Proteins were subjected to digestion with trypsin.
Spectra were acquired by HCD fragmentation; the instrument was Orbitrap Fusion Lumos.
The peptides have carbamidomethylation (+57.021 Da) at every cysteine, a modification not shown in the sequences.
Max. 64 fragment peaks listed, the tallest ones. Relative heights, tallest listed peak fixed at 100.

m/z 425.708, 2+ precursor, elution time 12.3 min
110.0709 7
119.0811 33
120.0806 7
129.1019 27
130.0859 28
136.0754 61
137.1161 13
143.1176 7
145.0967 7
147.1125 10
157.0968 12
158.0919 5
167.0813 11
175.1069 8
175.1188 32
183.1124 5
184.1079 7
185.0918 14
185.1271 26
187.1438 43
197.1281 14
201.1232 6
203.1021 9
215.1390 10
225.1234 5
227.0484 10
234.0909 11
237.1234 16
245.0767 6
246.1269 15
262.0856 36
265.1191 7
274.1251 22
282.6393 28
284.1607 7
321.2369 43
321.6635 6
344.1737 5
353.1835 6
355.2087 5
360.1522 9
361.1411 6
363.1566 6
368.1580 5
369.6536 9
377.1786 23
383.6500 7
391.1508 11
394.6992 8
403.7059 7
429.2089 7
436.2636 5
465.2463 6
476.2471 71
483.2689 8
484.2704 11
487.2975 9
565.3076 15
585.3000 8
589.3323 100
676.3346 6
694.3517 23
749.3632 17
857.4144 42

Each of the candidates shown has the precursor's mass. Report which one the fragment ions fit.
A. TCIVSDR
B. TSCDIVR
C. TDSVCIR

A

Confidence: confident, 99%
Peak annotations: 589.3323 y_5, 476.2471 y_4, 262.0856 b_2, 175.1188 y_1, 377.1786 y_3, 749.3632 y_6, 234.0909 a_2, 360.1522 y_3-17, 158.0919 y_1-17